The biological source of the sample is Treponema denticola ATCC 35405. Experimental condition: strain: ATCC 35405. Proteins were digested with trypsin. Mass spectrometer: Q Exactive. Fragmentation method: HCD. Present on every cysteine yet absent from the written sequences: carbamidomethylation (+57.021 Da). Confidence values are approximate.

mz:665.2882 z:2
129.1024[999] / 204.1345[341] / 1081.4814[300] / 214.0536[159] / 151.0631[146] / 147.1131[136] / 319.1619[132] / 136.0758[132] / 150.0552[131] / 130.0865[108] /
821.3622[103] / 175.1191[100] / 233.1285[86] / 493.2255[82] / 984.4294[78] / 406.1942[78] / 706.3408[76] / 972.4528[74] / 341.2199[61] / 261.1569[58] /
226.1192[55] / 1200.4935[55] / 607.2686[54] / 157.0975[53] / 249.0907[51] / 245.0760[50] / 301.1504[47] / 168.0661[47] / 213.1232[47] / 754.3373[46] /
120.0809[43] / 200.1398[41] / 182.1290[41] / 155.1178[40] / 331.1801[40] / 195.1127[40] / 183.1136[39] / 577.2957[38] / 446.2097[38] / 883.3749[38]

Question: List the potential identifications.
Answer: TM[Oxidation]PYDEETTAR - 0.99

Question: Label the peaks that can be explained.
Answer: immonium Y at 136.0758; y(1) at 175.1191; b(2) at 249.0907; y(5) at 577.2957; y(6) at 706.3408; y(7) at 821.3622; y(8) at 984.4294; y(9) at 1081.4814

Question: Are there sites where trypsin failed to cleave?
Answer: No.